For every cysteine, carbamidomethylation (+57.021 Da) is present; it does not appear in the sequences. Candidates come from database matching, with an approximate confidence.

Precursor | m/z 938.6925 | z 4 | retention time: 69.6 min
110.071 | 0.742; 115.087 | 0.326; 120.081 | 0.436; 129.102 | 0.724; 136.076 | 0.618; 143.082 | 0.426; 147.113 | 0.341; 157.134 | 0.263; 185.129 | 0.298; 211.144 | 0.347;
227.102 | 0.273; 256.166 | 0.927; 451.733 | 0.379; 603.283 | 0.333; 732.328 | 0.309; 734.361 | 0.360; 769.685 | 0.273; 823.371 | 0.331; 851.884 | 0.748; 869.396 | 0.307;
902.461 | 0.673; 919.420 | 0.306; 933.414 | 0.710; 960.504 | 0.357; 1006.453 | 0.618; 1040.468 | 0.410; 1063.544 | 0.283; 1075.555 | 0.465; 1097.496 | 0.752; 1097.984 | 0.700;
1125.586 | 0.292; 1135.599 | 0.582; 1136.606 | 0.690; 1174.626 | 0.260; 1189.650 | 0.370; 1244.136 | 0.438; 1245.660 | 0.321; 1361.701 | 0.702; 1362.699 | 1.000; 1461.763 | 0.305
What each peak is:
  734.361 y_6+
  1075.555 y_9+ +DLL
  1174.626 y_10+ +V
  1245.660 y_11+ +A
  603.283 b_5+
  732.328 b_6+ +E
  869.396 b_7+ +H
  1006.453 b_8+ +H
  823.371 b_14++
  851.884 b_15++ +G
  933.414 b_16++ +Y
  1040.468 b_18++ +VD
  1097.496 b_19++ +N
  769.685 b_20+++ +L
  157.134 int(LA-CO)
  185.129 int(LA)
  227.102 int(PE)
  110.071 immonium H
  120.081 immonium F
  136.076 immonium Y
Matches:
* FRPSDEHHPEVQADGYVDNLAEAVDLLLQHAHE (0.90)
Modified residues: none
Calculated monoisotopic mass: 3750.7663 Da
Mass error: -6.8 ppm
Source protein: Phospholysine phosphohistidine inorganic pyrophosphate phosphatase (LHPP, G1SWS5)
Residues: 238-270
Protein's organism: Oryctolagus cuniculus
Order taken from the database: F1-D5, P9-D14, V17-D18, A21-E22, D25-L27, L28-E33

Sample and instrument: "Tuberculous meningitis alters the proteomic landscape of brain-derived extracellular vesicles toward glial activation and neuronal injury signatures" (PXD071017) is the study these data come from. The specimen is from Oryctolagus cuniculus. Sample details: material: brain-derived extracellular vesicles. The digesting enzyme was trypsin. Instrument: Orbitrap Exploris 240.